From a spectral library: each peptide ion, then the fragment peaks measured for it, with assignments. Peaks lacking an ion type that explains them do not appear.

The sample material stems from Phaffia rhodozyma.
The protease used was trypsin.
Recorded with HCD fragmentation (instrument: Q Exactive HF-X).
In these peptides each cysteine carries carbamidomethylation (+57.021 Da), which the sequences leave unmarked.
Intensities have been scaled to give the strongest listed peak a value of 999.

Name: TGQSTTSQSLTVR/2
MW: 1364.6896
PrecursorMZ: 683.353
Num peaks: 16
131.082 120 a2
159.076 371 b2
175.119 355 y1
274.187 178 y2
287.135 386 b3
356.156 97 b4-H2O
375.235 240 y3
488.318 119 y4
575.351 380 y5
595.311 275 y11-H2O²⁺
674.343 96 p-H2O²⁺
703.409 248 y6
790.442 687 y7
891.489 727 y8
992.537 673 y9
1079.569 999 y10
How sure: very strong

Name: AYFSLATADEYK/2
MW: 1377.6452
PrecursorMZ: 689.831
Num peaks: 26
120.081 520 immonium F
129.102 109 y1-H2O
130.086 58 y1-NH3
136.076 594 immonium Y
147.113 138 y1
173.128 54 int. SL-CO
201.123 52 int. SL
207.113 999 a2
217.097 49 b2-H2O
235.107 754 b2
245.077 46 int. DE
310.176 236 y2
382.176 84 b3
421.207 97 y3-H2O
439.218 102 y3
451.198 104 b4-H2O
469.208 50 b4
554.245 122 y4
625.282 149 y5
726.329 331 y6
779.356 52 y7-H2O
797.366 608 y7
910.452 291 y8
979.476 53 y9-H2O
997.482 468 y9
1144.552 283 y10
How sure: very strong